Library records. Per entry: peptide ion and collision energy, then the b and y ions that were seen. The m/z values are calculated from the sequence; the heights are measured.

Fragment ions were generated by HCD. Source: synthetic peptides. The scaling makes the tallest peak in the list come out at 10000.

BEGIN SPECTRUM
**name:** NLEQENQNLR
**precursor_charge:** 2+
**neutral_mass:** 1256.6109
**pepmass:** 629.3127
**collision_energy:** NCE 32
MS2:
175.119 | 2517 (y_1); 228.134 | 5742 (b_2); 288.203 | 1206 (y_2); 357.177 | 3042 (b_3); 402.246 | 1846 (y_3);
451.228 | 317 (y_7²⁺); 485.235 | 293 (b_4); 530.305 | 2222 (y_4); 572.291 | 94 (y_9²⁺); 614.278 | 199 (b_5);
644.347 | 4304 (y_5); 773.390 | 4797 (y_6); 856.380 | 93 (b_7); 901.449 | 8491 (y_7); 1030.491 | 10000 (y_8);
1143.575 | 130 (y_9)
END SPECTRUM

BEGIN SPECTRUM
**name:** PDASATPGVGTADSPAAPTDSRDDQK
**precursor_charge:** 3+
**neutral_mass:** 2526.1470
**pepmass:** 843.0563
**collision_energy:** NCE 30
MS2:
147.113 | 737 (y_1); 213.087 | 3828 (b_2); 275.171 | 1589 (y_2); 284.124 | 3845 (b_3); 331.167 | 710 (y_5²⁺);
371.156 | 2054 (b_4); 374.683 | 608 (y_6²⁺); 390.198 | 553 (y_3); 442.193 | 1301 (b_5); 531.247 | 2388 (y_9²⁺);
543.241 | 3455 (b_6); 566.765 | 1120 (y_10²⁺); 650.810 | 1796 (y_12²⁺); 694.326 | 1787 (y_13²⁺); 697.315 | 508 (b_8);
748.358 | 2542 (y_6); 796.384 | 954 (b_9); 853.405 | 927 (b_10); 863.385 | 972 (y_7); 866.393 | 1931 (y_17²⁺);
915.927 | 1512 (y_18²⁺); 944.438 | 696 (y_19²⁺); 964.433 | 893 (y_8); 992.964 | 10000 (y_20²⁺); 1043.488 | 3298 (y_21²⁺);
1061.486 | 6748 (y_9); 1079.006 | 991 (y_22²⁺); 1122.522 | 788 (y_23²⁺); 1132.523 | 1276 (y_10); 1140.517 | 539 (b_13);
1203.560 | 795 (y_11); 1215.554 | 586 (y_25²⁺); 1227.549 | 697 (b_14); 1300.613 | 2235 (y_12); 1387.645 | 1724 (y_13)
END SPECTRUM

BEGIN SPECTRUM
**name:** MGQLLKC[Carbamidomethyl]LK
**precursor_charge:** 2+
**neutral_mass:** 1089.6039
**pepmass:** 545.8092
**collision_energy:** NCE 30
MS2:
147.113 | 4177 (y_1); 189.069 | 1815 (b_2); 260.197 | 1223 (y_2); 317.128 | 7480 (b_3); 387.749 | 773 (y_6²⁺);
416.214 | 167 (b_7²⁺); 420.228 | 3794 (y_3); 430.212 | 2491 (b_4); 451.778 | 2363 (y_7²⁺); 480.289 | 10000 (y_8²⁺);
543.296 | 1230 (b_5); 548.323 | 5317 (y_4); 661.407 | 7607 (y_5); 671.391 | 264 (b_6); 774.491 | 7100 (y_6);
831.422 | 1434 (b_7); 902.549 | 1027 (y_7); 944.506 | 1511 (b_8); 959.571 | 4307 (y_8)
END SPECTRUM

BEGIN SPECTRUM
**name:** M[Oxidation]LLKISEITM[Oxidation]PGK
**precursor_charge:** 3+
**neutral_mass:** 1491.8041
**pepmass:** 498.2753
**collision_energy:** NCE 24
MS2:
147.113 | 2185 (y_1); 204.134 | 408 (y_2); 261.127 | 1974 (b_2); 275.139 | 1225 (y_5²⁺); 301.187 | 5322 (y_3);
331.681 | 1641 (y_6²⁺); 351.715 | 694 (b_6²⁺); 374.211 | 1174 (b_3); 416.236 | 1931 (b_7²⁺); 439.718 | 962 (y_8²⁺);
448.222 | 1847 (y_4); 472.778 | 532 (b_8²⁺); 549.270 | 10000 (y_5); 560.308 | 1628 (y_10²⁺); 615.390 | 825 (b_5);
616.850 | 6074 (y_11²⁺); 662.354 | 4658 (y_6); 673.392 | 1417 (y_12²⁺); 791.397 | 1283 (y_7); 831.464 | 4888 (b_7);
878.429 | 2007 (y_8); 944.549 | 592 (b_8); 991.513 | 1166 (y_9)
END SPECTRUM

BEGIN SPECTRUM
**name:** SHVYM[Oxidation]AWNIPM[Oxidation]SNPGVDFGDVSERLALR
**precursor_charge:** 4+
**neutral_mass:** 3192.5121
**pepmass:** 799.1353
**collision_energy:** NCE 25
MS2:
175.119 | 882 (y_1); 225.098 | 809 (b_2); 324.167 | 569 (b_3); 487.230 | 516 (b_4); 503.216 | 2205 (b_8²⁺);
544.290 | 1376 (y_15³⁺); 559.758 | 1960 (b_9²⁺); 631.846 | 871 (y_11²⁺); 634.265 | 634 (b_5); 660.327 | 464 (y_18³⁺);
689.360 | 1096 (y_12²⁺); 692.677 | 5859 (y_19³⁺); 705.302 | 2491 (b_6); 730.372 | 1122 (y_20³⁺); 767.405 | 1173 (y_14²⁺);
815.931 | 5786 (y_15²⁺); 872.952 | 781 (y_16²⁺); 891.382 | 1237 (b_7); 916.469 | 1718 (y_17²⁺); 957.458 | 483 (y_25³⁺);
969.446 | 310 (b_26³⁺); 989.986 | 687 (y_18²⁺); 990.481 | 1284 (y_26³⁺); 1005.425 | 4250 (b_8); 1038.513 | 10000 (y_19²⁺);
1118.509 | 3677 (b_9); 1262.685 | 634 (y_11)
END SPECTRUM

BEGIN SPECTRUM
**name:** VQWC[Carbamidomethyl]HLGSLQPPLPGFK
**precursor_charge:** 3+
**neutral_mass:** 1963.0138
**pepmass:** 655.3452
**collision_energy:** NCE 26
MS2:
147.113 | 76 (y_1); 228.134 | 2251 (b_2); 294.181 | 30 (y_2); 329.700 | 154 (y_6²⁺); 351.203 | 43 (y_3);
378.226 | 4294 (y_7²⁺); 412.697 | 38 (b_6²⁺); 414.214 | 128 (b_3); 441.208 | 60 (b_7²⁺); 442.255 | 45 (y_8²⁺);
448.255 | 1377 (y_4); 484.724 | 344 (b_8²⁺); 541.266 | 580 (b_9²⁺); 561.340 | 123 (y_5); 570.824 | 18 (y_11²⁺);
574.244 | 38 (b_4); 605.295 | 1609 (b_10²⁺); 653.822 | 176 (b_11²⁺); 658.392 | 1366 (y_6); 695.896 | 298 (y_13²⁺);
702.348 | 15 (b_12²⁺); 711.303 | 148 (b_5); 755.445 | 10000 (y_7); 758.890 | 62 (b_13²⁺); 775.911 | 215 (y_14²⁺);
824.387 | 280 (b_6); 868.951 | 1653 (y_15²⁺); 881.409 | 256 (b_7); 883.504 | 380 (y_8); 932.980 | 164 (y_16²⁺);
968.441 | 611 (b_8); 996.588 | 58 (y_9); 1081.525 | 1006 (b_9); 1083.620 | 23 (y_10); 1140.641 | 182 (y_11);
1209.583 | 1251 (b_10); 1253.725 | 55 (y_12); 1390.784 | 26 (y_13)
END SPECTRUM

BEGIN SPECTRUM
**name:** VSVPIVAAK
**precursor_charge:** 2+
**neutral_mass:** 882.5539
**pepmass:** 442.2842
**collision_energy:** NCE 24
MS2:
147.113 | 170 (y_1); 187.108 | 1587 (b_2); 218.150 | 76 (y_2); 286.176 | 262 (b_3); 289.187 | 184 (y_3);
299.700 | 1809 (y_6²⁺); 349.234 | 1350 (y_7²⁺); 388.255 | 229 (y_4); 501.340 | 240 (y_5); 598.392 | 10000 (y_6);
697.461 | 2069 (y_7); 737.456 | 77 (b_8); 784.493 | 2625 (y_8)
END SPECTRUM

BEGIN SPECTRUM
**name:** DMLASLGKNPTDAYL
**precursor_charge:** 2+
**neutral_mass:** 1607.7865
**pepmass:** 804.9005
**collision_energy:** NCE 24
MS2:
132.102 | 4333 (y_1); 247.075 | 3767 (b_2); 295.165 | 6821 (y_2); 360.159 | 5078 (b_3); 431.196 | 4153 (b_4);
518.228 | 2051 (b_5); 622.303 | 4570 (b_12²⁺); 625.325 | 4187 (y_12²⁺); 631.312 | 1947 (b_6); 657.822 | 8149 (b_13²⁺);
679.330 | 3809 (y_6); 739.353 | 10000 (b_14²⁺); 930.471 | 2517 (b_9); 978.489 | 5723 (y_9); 1178.605 | 2451 (y_11);
1249.642 | 2379 (y_12); 1314.636 | 4487 (b_13)
END SPECTRUM

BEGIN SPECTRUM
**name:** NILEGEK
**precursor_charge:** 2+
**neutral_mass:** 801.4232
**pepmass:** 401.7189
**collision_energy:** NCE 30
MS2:
147.113 | 7847 (y_1); 228.134 | 3323 (b_2); 276.155 | 912 (y_2); 333.177 | 1625 (y_3); 341.218 | 923 (b_3);
462.219 | 2279 (y_4); 575.304 | 9219 (y_5); 688.388 | 10000 (y_6)
END SPECTRUM

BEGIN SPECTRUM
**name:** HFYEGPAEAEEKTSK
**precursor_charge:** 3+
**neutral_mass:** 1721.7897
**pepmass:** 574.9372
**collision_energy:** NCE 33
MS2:
147.113 | 2247 (y_1); 232.147 | 196 (y_4²⁺); 234.145 | 838 (y_2); 285.135 | 2954 (b_2); 289.124 | 219 (b_4²⁺);
296.669 | 269 (y_5²⁺); 317.635 | 615 (b_5²⁺); 335.193 | 942 (y_3); 361.190 | 213 (y_6²⁺); 366.161 | 1932 (b_6²⁺);
396.709 | 1486 (y_7²⁺); 401.680 | 797 (b_7²⁺); 448.198 | 1041 (b_3); 461.230 | 665 (y_8²⁺); 463.287 | 1019 (y_4);
466.201 | 729 (b_8²⁺); 545.275 | 1475 (y_10²⁺); 573.786 | 1263 (y_11²⁺); 577.241 | 1078 (b_4); 592.330 | 2300 (y_5);
634.262 | 10000 (b_5); 638.307 | 766 (y_12²⁺); 719.838 | 1060 (y_13²⁺); 721.373 | 2825 (y_6); 792.410 | 4329 (y_7);
802.352 | 3774 (b_7); 921.452 | 1895 (y_8); 931.394 | 1300 (b_8); 992.490 | 1315 (y_9); 1002.432 | 351 (b_9);
1089.542 | 310 (y_10); 1146.564 | 443 (y_11)
END SPECTRUM

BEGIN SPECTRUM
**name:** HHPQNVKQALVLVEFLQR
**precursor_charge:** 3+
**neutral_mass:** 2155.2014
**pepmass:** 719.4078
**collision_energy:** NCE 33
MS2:
175.119 | 4512 (y_1); 275.125 | 10000 (b_2); 303.178 | 398 (y_2); 357.178 | 392 (b_6²⁺); 485.254 | 475 (b_8²⁺);
520.773 | 1052 (b_9²⁺); 563.330 | 2947 (y_4); 577.315 | 1545 (b_10²⁺); 614.279 | 1071 (b_5); 626.849 | 1281 (b_11²⁺);
683.391 | 489 (b_12²⁺); 692.373 | 4324 (y_5); 713.348 | 3542 (b_6); 791.441 | 6240 (y_6); 797.447 | 528 (b_14²⁺);
841.443 | 996 (b_7); 904.525 | 7734 (y_7); 941.549 | 3716 (y_16²⁺); 991.552 | 461 (b_17²⁺); 1003.594 | 4902 (y_8);
1116.678 | 2477 (y_9); 1187.715 | 3191 (y_10); 1315.773 | 1652 (y_11); 1443.868 | 927 (y_12)
END SPECTRUM

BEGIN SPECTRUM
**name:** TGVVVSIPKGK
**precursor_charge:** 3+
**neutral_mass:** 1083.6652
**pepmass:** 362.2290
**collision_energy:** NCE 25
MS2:
147.113 | 167 (y_1); 159.076 | 3967 (b_2); 204.134 | 1499 (y_2); 215.145 | 2913 (y_4²⁺); 258.145 | 2258 (b_3);
271.687 | 145 (y_5²⁺); 315.203 | 323 (y_6²⁺); 332.229 | 709 (y_3); 357.213 | 1006 (b_4); 364.737 | 1986 (y_7²⁺);
414.271 | 2172 (y_8²⁺); 429.282 | 10000 (y_4); 441.276 | 27 (b_9²⁺); 456.282 | 380 (b_5); 463.805 | 330 (y_9²⁺);
469.787 | 19 (b_10²⁺); 492.316 | 717 (y_10²⁺); 542.366 | 729 (y_5); 629.398 | 4624 (y_6); 728.466 | 2661 (y_7);
827.535 | 601 (y_8)
END SPECTRUM

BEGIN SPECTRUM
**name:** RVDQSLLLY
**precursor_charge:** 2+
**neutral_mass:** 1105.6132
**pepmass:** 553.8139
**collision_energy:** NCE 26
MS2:
182.081 | 2629 (y_1); 293.651 | 105 (b_5²⁺); 295.165 | 2510 (y_2); 350.193 | 1025 (b_6²⁺); 371.204 | 146 (b_3);
406.735 | 1479 (b_7²⁺); 408.249 | 129 (y_3); 463.277 | 281 (b_8²⁺); 499.262 | 122 (b_4); 586.294 | 571 (b_5);
699.378 | 3999 (b_6); 812.462 | 10000 (b_7); 925.547 | 3982 (b_8)
END SPECTRUM